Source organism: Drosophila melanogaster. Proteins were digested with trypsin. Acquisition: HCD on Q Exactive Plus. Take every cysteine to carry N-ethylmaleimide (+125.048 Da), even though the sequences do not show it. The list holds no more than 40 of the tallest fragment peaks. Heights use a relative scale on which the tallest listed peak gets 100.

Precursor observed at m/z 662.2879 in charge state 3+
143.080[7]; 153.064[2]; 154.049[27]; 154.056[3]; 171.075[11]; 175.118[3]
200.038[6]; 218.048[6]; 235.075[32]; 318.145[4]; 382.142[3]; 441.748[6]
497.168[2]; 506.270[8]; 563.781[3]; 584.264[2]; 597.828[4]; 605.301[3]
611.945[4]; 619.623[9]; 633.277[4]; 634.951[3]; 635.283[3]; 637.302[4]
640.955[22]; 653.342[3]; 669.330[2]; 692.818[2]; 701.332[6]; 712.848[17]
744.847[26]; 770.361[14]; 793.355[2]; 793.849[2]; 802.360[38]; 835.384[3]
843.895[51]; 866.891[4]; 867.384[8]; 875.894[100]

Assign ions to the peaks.
m/z 175.118: y1 +R
m/z 441.748: y7 2+
m/z 506.270: y8 2+ +E
m/z 563.781: y9 2+ +D
m/z 637.302: y10 2+ +M[Oxidation]
m/z 701.332: y11 2+ +Q
m/z 744.847: y12 2+ +S
m/z 802.360: y13 2+ +D
m/z 875.894: y14 2+ +F
m/z 584.264: y14 3+
m/z 633.277: y15 3+ +M[Oxidation]
m/z 235.075: b2 +SM[Oxidation]
m/z 382.142: b3 +F
m/z 497.168: b4 +D
m/z 605.301: y10-CH4SO 2+
m/z 669.330: y11-CH4SO 2+
m/z 692.818: y11-NH3 2+
m/z 712.848: y12-CH4SO 2+
m/z 770.361: y13-CH4SO 2+
m/z 793.355: y13-H2O 2+
m/z 793.849: y13-NH3 2+
m/z 843.895: y14-CH4SO 2+
m/z 866.891: y14-H2O 2+
m/z 867.384: y14-NH3 2+
m/z 171.075: b2-CH4SO
m/z 318.145: b3-CH4SO
m/z 640.955: precursor-CH4SO 3+

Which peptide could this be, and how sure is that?
1. SM[Oxidation]FDSQM[Oxidation]DELREAHTR (prob. 99%)